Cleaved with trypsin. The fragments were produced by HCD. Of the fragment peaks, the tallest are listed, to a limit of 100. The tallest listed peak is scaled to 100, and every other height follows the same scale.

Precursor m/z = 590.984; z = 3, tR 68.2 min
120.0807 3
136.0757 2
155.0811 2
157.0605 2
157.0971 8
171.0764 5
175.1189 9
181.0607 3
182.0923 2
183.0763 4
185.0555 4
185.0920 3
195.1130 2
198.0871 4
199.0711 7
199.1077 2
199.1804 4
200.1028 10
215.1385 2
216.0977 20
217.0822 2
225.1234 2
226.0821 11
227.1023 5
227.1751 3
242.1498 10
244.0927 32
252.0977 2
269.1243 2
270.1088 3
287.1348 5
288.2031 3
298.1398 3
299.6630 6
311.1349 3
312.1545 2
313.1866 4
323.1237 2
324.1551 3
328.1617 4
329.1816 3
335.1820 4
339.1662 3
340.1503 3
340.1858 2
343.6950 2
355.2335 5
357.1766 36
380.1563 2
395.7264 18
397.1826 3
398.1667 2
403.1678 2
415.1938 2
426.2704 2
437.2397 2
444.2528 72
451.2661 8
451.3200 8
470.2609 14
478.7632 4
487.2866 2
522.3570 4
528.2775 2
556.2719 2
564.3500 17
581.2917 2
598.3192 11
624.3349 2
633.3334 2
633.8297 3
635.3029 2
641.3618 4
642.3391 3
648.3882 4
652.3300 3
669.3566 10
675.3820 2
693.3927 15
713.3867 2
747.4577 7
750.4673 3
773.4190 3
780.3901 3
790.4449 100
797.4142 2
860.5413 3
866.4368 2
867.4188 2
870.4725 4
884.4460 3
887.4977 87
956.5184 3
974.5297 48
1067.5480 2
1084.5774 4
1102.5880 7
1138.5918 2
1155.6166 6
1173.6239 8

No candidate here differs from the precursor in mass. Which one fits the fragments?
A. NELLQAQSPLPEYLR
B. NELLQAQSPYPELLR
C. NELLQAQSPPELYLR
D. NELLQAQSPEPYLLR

Option C: NELLQAQSPPELYLR.

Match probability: 0.99
Labelled peaks: 790.4449 y6; 887.4977 y7; 444.2528 y7 2+; 974.5297 y8; 357.1766 b3; 244.0927 b2; 216.0977 a2; 395.7264 y6 2+; 564.3500 y4; 693.3927 y5; 470.2609 b4; 226.0821 b2-H2O; 598.3192 b5; 200.1028 int(QA); 242.1498 int(LQ); 669.3566 b6; 175.1189 y1; 1173.6239 y10; 451.2661 y3; 157.0971 int(SP-CO); 1102.5880 y9; 1155.6166 y10-H2O; 355.2335 int(LLQ); 227.1023 int(PE); 287.1348 int(AQS); 1084.5774 y9-H2O; 328.1617 int(QAQ); 641.3618 a6; 199.1804 int(LL-CO); 478.7632 y8-H2O 2+; 313.1866 int(LQA); 870.4725 y7-NH3; 642.3391 y11-H2O 2+; 185.0920 int(SP); 288.2031 y2; 652.3300 b6-NH3; 340.1503 b3-NH3; 329.1816 a3; 884.4460 b8; 339.1662 b3-H2O; 324.1551 int(PPE); 773.4190 y6-NH3; 780.3901 b7-NH3; 227.1751 int(LL); 956.5184 y8-H2O; 581.2917 b5-NH3; 866.4368 b8-H2O; 340.1858 int(PEL); 199.1077 int(PE-CO); 797.4142 b7; 136.0757 Imm-Y; 675.3820 y5-H2O; 867.4188 b8-NH3; 269.1243 int(AQS-H2O); 415.1938 int(QAQS); 426.2704 int(LLQA); 195.1130 int(PP); 713.3867 int(PPELYL); 437.2397 int(PPEL)